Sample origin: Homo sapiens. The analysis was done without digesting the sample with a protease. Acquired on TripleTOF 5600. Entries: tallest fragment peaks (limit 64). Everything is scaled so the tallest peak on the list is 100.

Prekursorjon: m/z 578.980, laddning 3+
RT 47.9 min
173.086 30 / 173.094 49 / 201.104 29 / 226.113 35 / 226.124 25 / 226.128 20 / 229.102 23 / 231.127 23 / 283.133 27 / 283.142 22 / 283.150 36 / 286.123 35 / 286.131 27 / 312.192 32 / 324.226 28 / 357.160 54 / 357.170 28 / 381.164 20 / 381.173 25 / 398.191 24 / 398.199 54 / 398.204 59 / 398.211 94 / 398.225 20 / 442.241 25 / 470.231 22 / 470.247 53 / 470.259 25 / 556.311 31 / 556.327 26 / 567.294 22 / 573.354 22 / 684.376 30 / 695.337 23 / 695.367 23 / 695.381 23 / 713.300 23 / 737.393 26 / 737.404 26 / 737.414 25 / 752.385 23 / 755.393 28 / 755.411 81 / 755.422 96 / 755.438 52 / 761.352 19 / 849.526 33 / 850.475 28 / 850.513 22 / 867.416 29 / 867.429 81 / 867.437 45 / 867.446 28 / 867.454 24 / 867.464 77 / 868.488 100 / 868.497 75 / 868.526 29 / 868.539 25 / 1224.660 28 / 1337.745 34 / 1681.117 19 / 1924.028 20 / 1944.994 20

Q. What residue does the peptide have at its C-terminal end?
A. Proline (P).

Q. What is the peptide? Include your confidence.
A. TPLLMQALPMGALPQGP - confident, 99%

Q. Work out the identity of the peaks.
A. 173.09 is y2 | 283.14 is y3-H2O | 286.12 is int(PMG) | 312.19 is b3 | 324.23 is int(PLL) | 357.16 is int(PMGA) | 381.17 is y4-NH3 | 398.20 is y4 | 470.25 is int(PMGAL) | 556.31 is b5 | 567.29 is int(PMGALP) | 684.38 is b6 | 737.40 is b7-H2O | 755.41 is b7 | 850.48 is b8-H2O | 867.44 is y9 | 868.50 is b8 | 1224.66 is b12 | 1337.75 is b13

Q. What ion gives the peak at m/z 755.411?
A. The peak at m/z 755.411 is the ion b7, which here means the first 7 residues (TPLLMQA), charge 1+.

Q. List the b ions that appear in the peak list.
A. b3, b5, b6, b7, b8, b12 and b13.

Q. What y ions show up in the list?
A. y2, y4 and y9.

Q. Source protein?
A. HLA class II histocompatibility antigen gamma chain (CD74, P04233), residues 111 to 127.